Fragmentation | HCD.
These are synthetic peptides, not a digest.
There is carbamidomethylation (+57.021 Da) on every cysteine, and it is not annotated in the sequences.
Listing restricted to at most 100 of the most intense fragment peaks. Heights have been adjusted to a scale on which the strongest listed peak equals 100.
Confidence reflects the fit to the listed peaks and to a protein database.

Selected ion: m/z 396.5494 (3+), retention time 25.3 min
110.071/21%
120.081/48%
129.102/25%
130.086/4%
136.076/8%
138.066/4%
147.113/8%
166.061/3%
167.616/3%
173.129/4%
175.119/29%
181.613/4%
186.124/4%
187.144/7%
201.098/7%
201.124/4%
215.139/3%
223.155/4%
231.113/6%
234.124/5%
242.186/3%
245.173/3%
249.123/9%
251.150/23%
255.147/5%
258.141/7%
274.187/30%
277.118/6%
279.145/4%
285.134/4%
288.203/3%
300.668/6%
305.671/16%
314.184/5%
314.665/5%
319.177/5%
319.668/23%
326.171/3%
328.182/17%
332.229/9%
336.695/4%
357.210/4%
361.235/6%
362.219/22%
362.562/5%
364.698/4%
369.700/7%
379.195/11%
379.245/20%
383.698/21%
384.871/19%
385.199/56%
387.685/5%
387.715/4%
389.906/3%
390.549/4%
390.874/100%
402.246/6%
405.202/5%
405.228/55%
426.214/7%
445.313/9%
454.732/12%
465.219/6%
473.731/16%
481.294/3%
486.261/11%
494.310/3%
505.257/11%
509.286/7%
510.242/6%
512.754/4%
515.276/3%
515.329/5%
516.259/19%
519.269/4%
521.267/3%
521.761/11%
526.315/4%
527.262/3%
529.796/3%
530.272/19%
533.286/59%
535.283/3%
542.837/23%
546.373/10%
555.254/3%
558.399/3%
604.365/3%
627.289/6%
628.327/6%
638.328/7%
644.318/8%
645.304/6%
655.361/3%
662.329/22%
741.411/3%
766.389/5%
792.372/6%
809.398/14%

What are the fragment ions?
110.07 (imm. H), 120.08 (imm. F), 175.12 (y(1)), 181.61 (b(3)-NH3++), 223.16 (int(LH-CO)), 242.19 (b(2)), 249.12 (int(FE-CO)), 251.15 (int(LH)), 255.15 (b(4)-NH3++), 274.19 (y(2)), 277.12 (int(FE)), 285.13 (int(HF)), 319.18 (b(5)-H2O++), 319.67 (b(5)-NH3++), 328.18 (b(5)++), 361.24 (b(3)-H2O), 362.22 (b(3)-NH3), 379.25 (b(3)), 383.70 (b(6)-NH3++), 390.55 (prec-H2O+++), 390.87 (prec-NH3+++), 405.20 (y(6)++), 405.23 (y(3)), 465.22 (y(7)-NH3++), 473.73 (y(7)++), 509.29 (b(4)-NH3), 515.28 (y(4)-H2O), 516.26 (y(4)-NH3), 521.27 (y(8)-H2O++), 521.76 (y(8)-NH3++), 526.32 (b(4)), 527.26 (int(LHFE)), 530.27 (y(8)++), 533.29 (y(4)), 638.33 (b(5)-NH3), 644.32 (y(5)-H2O), 645.30 (y(5)-NH3), 655.36 (b(5)), 662.33 (y(5)), 766.39 (b(6)-NH3), 792.37 (y(6)-NH3), 809.40 (y(6))

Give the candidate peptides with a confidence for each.
KLHFEQMVR
Est. probability: 99%

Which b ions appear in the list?
b2, b3, b4 and b5.

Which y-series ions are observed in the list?
y1, y2, y3, y4, y5, y6, y7 and y8.

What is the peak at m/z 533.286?
Ion y(4) is the peak at m/z 533.286: the last 4 residues (QMVR), charge 1+.